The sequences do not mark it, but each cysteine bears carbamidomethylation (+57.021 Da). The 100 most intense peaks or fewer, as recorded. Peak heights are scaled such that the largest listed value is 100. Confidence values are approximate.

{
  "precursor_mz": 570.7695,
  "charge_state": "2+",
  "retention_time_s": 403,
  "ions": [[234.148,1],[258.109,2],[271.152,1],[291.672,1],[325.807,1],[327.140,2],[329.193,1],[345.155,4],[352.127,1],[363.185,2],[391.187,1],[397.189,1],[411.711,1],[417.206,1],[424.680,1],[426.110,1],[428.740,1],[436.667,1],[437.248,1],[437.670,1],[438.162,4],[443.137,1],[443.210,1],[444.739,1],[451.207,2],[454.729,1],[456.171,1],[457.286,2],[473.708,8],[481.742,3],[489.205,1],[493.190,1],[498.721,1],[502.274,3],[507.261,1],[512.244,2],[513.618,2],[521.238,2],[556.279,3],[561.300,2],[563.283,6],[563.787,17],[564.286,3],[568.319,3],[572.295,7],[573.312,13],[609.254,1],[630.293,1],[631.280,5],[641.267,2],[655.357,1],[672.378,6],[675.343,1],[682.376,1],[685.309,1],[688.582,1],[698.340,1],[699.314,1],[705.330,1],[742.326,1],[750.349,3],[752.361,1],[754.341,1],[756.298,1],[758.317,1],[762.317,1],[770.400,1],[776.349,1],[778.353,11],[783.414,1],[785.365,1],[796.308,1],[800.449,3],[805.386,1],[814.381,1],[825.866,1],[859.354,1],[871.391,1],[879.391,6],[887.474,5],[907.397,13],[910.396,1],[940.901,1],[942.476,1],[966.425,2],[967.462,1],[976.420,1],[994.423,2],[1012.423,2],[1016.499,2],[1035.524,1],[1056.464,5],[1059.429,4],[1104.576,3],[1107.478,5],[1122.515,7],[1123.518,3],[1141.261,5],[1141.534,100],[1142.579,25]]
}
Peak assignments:
y2	234.148
b2	271.152
y3	363.185
b9-NH3(2+)	489.205
b6	631.280
y6	698.340
a7	750.349
b7	778.353
a8	879.391
b8	907.397
a9	966.425
b9-H2O	976.420
b9	994.423
Candidate sequences:
#1 NRGDSTFESK: likely

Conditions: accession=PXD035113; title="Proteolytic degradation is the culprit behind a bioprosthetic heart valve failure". The sample is from Homo sapiens. The proteins were cleaved with trypsin. These spectra were measured on maXis.